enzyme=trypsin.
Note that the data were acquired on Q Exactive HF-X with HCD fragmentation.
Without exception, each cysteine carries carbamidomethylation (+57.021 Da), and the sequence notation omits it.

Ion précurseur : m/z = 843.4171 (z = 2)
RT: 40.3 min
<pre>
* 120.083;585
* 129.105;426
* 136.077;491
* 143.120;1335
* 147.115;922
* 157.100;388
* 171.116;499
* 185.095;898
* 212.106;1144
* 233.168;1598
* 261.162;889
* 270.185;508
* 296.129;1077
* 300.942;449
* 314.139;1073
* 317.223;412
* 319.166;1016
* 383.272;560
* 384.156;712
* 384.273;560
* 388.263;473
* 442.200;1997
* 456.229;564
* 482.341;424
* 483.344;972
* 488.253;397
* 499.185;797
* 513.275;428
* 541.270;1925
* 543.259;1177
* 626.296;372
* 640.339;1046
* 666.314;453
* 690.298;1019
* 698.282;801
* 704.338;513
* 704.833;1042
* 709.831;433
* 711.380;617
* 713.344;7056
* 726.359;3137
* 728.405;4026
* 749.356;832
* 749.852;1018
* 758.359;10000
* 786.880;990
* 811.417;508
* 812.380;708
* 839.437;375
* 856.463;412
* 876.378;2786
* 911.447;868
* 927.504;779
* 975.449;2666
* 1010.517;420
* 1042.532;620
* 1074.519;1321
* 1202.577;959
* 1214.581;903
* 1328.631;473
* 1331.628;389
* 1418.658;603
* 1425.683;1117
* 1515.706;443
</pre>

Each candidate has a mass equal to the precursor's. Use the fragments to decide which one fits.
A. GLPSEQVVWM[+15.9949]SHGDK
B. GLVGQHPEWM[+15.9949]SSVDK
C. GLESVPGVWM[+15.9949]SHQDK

A fits best. Count of matched b and y ions: 17 for A, 5 for B and 5 for C.

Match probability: 0.99
Peak identities: 147.12 y1; 319.17 y3; 456.23 y4; 543.26 y5; 690.30 y6; 876.38 y7; 975.45 y8; 1074.52 y9; 1202.58 y10; 1331.63 y11; 666.31 y11^2; 1418.66 y12; 709.83 y12^2; 1515.71 y13; 758.36 y13^2; 171.12 b2; 711.38 b7; 129.11 y1-H2O; 626.30 y6-CH4SO; 812.38 y7-CH4SO; 911.45 y8-CH4SO; 1010.52 y9-CH4SO; 726.36 y13-CH4SO^2; 749.36 y13-H2O^2; 749.85 y13-NH3^2; 704.34 b13-NH3^2; 143.12 a2; 811.42 parent-CH4SO^2; 296.13 internal-PSE-H2O; 314.14 internal-PSE; 442.20 internal-PSEQ; 541.27 internal-PSEQV; 640.34 internal-PSEQVV
Apparently also in the isolation window: IFPNGDDAQPNEAGLK (2+), giving 261.16 b2; 317.22 y3; 388.26 y4; 728.41 y7; 856.46 y8; 927.50 y9; 1042.53 y10; 1214.58 y12; 1328.63 y13; 1425.68 y14